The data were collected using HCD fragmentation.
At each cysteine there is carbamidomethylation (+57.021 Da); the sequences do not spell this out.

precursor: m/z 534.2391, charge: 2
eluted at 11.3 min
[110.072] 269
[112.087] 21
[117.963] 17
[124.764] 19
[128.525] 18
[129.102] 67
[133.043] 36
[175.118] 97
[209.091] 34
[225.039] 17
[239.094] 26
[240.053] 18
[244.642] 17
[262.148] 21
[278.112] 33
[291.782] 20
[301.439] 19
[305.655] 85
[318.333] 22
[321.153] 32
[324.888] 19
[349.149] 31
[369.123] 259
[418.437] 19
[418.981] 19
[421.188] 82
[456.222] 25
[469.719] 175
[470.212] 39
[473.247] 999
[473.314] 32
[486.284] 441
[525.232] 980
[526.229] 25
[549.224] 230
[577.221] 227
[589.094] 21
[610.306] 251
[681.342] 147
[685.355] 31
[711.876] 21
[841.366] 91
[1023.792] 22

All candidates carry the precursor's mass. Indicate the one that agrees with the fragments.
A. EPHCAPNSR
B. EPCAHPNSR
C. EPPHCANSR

Choose B, EPCAHPNSR. Totals of matched b and y ions: 6 for A, 9 for B and 5 for C.

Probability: 99%
Interpreted peaks: [(110.072, "Imm-H"), (112.087, "Imm-R-NH3"), (133.043, "Imm-C(cam)"), (175.118, "y1"), (209.091, "b2-H2O"), (262.148, "y2"), (305.655, "y5(2+)"), (369.123, "b3-H2O"), (421.188, "y7(2+)"), (456.222, "y4-NH3"), (469.719, "y8(2+)"), (473.247, "y4"), (525.232, "precursor-H2O(2+)"), (577.221, "b5-H2O"), (610.306, "y5"), (681.342, "y6"), (841.366, "y7")]